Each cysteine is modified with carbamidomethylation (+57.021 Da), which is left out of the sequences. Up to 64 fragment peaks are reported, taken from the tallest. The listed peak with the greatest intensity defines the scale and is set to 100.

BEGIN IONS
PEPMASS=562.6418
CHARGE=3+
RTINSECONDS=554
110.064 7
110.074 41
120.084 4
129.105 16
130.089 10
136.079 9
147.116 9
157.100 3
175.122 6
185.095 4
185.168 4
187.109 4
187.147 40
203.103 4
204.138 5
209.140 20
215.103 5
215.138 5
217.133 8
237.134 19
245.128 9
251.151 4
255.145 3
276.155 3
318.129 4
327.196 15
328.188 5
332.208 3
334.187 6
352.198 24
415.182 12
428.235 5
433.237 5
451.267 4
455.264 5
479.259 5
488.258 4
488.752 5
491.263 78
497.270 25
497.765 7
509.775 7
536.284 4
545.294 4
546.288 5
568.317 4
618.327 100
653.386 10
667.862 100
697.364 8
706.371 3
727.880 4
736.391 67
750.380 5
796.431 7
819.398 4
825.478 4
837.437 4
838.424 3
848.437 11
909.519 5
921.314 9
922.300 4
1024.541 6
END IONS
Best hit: TIHVLEQPDRPQPR - 0.99
Calculated mass: 1684.9009 Da
Explained intensity: 63%
Backbone bonds with an ion: 7 of 13
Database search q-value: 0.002
Protein's organism: Saccharomyces cerevisiae
Measured neutral mass: 1684.904 Da
Termini: one end was not made by the enzyme
Order not shown by the fragments: T1-I2, L5-E6, P8-D9, R10-P13
Fragment annotation: 175.122 y1+ | 209.140 internal HV-CO | 215.138 b2+ | 217.133 b4-H2O++ | 237.134 internal HV | 251.151 internal IH | 255.145 y2-NH3+ | 327.196 y5++ | 334.187 b3-H2O+ | 352.198 b3+ | 433.237 y7++ | 451.267 b4+ | 479.259 internal HVLE | 488.258 y8-H2O++ | 488.752 y8-NH3++ | 491.263 y12+++ | 497.270 y8++ | 618.327 y10++ | 653.386 y5+ | 667.862 y11++ | 727.880 y12-NH3++ | 736.391 y12++ | 848.437 y7-NH3+

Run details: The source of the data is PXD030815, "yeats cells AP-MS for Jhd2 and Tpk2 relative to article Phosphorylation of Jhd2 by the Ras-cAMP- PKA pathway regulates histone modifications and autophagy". Species sampled: Saccharomyces cerevisiae. Sample details: material: affinity-purified protein complexes from cell lysate; medium: YPD rich medium; time: grown to OD600 1.0; extract: anti-FLAG or IgG bead affinity purification, on-bead trypsin digest. The protease used was trypsin. Instrument: Q Exactive HF (fragmentation by HCD).